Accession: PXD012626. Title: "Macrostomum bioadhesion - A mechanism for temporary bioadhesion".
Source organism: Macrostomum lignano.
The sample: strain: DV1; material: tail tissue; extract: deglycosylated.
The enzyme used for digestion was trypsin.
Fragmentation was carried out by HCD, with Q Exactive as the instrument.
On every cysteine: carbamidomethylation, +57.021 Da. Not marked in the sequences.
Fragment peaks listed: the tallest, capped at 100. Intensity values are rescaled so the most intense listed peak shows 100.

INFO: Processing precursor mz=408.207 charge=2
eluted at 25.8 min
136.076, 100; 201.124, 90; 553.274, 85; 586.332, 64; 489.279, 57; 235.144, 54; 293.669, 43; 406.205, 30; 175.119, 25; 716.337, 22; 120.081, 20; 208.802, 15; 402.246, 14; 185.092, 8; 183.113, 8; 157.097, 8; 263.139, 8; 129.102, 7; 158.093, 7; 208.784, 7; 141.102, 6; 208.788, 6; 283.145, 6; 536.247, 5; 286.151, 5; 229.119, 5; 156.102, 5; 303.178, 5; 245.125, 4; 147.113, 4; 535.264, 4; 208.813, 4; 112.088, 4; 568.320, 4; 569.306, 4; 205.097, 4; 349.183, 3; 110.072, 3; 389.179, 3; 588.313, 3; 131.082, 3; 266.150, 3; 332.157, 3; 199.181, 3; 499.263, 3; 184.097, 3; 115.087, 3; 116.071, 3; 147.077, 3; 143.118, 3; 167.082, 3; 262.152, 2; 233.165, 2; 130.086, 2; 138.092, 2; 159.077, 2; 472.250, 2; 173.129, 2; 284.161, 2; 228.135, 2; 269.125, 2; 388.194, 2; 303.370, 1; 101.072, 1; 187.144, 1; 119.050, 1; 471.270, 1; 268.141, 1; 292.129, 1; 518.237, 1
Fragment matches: y1 at 175.119; y2 at 262.152; y3 at 349.183; y4 at 406.205; y5 at 553.274; y6 at 716.337; b2 at 263.139; y1-NH3 at 158.093; y3-NH3 at 332.157; y4-H2O at 388.194; y4-NH3 at 389.179; y5-H2O at 535.264; b5-H2O at 536.247; a2 at 235.144; int. FG at 205.097; int. FGS at 292.129; imm R-NH3 at 112.088; imm F at 120.081; imm Y at 136.076
Peptide matches:
1. VYFGSSR (high, 99%)
Theoretical neutral mass: 814.3974 Da
Intensity explained: 47%
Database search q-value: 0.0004
Neutral mass: 814.399 Da